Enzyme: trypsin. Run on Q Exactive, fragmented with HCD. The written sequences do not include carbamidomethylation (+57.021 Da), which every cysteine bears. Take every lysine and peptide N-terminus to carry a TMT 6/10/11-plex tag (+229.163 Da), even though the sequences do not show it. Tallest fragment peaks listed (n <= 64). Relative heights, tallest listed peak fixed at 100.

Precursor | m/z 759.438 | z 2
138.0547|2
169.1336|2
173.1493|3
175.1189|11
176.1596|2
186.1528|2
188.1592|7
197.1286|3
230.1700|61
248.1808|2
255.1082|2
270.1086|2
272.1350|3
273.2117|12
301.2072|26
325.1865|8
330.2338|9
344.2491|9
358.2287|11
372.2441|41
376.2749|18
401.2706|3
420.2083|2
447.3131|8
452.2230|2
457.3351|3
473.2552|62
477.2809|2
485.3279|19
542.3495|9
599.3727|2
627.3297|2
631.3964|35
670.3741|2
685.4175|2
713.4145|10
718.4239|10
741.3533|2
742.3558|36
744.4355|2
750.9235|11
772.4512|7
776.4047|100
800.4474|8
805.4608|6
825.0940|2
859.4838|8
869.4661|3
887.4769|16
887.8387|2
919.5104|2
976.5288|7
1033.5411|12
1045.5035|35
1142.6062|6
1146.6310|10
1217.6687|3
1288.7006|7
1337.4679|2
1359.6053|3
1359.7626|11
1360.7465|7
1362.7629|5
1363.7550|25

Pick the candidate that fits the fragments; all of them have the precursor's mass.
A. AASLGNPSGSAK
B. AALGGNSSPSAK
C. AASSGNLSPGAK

B - AALGGNSSPSAK.

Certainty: very strong
Peak labels: [(230.1700, "cleaved tag"), (273.2117, "a1"), (301.2072, "b1"), (344.2491, "a2"), (372.2441, "b2"), (376.2749, "y1"), (447.3131, "y2"), (457.3351, "a3"), (485.3279, "b3"), (542.3495, "b4"), (599.3727, "b5"), (631.3964, "y4"), (685.4175, "a6"), (713.4145, "b6"), (718.4239, "y5"), (750.9235, "parent-NH3 2+"), (772.4512, "a7"), (800.4474, "b7"), (805.4608, "y6"), (859.4838, "a8"), (869.4661, "b8-H2O"), (887.4769, "b8"), (919.5104, "y7"), (976.5288, "y8"), (1033.5411, "y9"), (1142.6062, "b11"), (1146.6310, "y10"), (1217.6687, "y11")]